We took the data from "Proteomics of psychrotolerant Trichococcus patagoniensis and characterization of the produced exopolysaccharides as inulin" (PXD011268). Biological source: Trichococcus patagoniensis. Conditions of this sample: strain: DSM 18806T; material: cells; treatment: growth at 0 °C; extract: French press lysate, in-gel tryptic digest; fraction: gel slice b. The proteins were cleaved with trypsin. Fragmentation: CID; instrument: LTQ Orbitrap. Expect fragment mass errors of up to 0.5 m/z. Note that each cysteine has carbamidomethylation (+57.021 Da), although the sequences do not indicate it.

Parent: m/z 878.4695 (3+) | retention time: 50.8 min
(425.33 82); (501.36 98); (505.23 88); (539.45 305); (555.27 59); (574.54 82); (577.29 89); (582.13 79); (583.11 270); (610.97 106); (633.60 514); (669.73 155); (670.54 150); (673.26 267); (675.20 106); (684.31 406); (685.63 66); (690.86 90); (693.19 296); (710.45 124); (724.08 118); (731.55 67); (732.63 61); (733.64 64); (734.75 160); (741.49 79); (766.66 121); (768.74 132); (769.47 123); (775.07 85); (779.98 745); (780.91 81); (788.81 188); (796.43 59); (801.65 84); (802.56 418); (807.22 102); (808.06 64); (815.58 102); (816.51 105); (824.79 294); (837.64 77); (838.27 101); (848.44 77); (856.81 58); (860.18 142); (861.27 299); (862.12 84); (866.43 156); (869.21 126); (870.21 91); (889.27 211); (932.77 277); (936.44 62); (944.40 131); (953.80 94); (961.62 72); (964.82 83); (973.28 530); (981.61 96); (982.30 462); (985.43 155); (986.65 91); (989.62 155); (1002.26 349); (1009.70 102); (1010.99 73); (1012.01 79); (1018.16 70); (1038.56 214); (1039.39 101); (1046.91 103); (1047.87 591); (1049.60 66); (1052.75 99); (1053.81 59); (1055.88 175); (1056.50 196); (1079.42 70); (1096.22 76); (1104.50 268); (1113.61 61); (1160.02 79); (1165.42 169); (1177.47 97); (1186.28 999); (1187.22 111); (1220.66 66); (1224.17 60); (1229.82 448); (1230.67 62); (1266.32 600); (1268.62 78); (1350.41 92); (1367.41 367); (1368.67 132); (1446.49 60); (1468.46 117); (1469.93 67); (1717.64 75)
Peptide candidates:
  HVTELLPVIYTPTIADTVMNYSR | 0.99
PTMs: none | Calculated monoisotopic mass: 2632.3571 Da | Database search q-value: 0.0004 | Taxon: Trichococcus patagoniensis | Precursor neutral mass: 2632.387 Da | Stretches of unproven order: H1-L6, P7-V8, P12-I14, D16-T17, N20-Y21
Matched peaks:
* 583.11 = b10++
* 633.60 = b11++
* 673.26 = b12-H2O++
* 675.20 = b6-H2O+ or y12-H2O++
* 684.31 = y12++
* 693.19 = b6+
* 734.75 = y13++
* 824.79 = b15++
* 861.27 = a8+
* 889.27 = b8+
* 932.77 = b17++
* 973.28 = b18-H2O++
* 982.30 = b18++
* 985.43 = y8+ or b9-NH3+
* 1002.26 = b9+
* 1047.87 = b19++
* 1056.50 = y9+
* 1165.42 = b10+
* 1177.47 = b21-H2O++
* 1186.28 = b21++
* 1229.82 = b22++
* 1266.32 = b11+
* 1367.41 = y12+
* 1446.49 = b13-H2O+
* 1468.46 = y13+